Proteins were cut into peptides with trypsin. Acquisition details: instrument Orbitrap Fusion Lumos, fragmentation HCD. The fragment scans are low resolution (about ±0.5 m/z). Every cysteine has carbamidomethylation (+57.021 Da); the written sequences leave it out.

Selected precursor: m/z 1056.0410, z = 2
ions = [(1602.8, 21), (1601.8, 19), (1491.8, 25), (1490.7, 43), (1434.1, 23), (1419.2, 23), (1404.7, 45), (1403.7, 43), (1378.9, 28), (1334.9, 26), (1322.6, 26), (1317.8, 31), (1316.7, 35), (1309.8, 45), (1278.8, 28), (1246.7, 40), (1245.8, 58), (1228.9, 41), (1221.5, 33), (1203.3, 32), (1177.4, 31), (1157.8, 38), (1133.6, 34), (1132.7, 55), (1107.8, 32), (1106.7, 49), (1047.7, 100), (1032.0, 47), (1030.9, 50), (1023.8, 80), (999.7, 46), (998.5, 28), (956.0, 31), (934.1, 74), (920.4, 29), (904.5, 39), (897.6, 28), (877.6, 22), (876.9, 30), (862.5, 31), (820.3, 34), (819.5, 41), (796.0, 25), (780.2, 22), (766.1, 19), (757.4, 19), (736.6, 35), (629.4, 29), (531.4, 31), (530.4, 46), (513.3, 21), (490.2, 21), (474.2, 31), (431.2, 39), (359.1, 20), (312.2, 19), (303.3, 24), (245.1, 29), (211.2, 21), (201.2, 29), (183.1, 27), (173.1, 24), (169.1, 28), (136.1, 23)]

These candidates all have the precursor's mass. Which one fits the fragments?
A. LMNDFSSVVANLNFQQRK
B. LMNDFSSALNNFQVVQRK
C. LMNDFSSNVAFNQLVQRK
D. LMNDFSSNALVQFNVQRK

Selected: B, LMNDFSSALNNFQVVQRK.

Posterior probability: 99%
Peaks accounted for: 245.1 [b(2)], 303.3 [y(2)], 359.1 [b(3)], 431.2 [y(3)], 474.2 [b(4)], 513.3 [y(4)-17], 530.4 [y(4)], 629.4 [y(5)], 757.4 [y(6)], 819.5 [y(14)^2], 876.9 [y(15)^2], 904.5 [y(7)], 934.1 [y(16)^2], 999.7 [y(17)^2], 1132.7 [y(9)], 1133.6 [y(9)+i], 1245.8 [y(10)], 1246.7 [y(10)+i], 1316.7 [y(11)], 1317.8 [y(11)+i], 1403.7 [y(12)], 1404.7 [y(12)+i], 1490.7 [y(13)], 1491.8 [y(13)+i]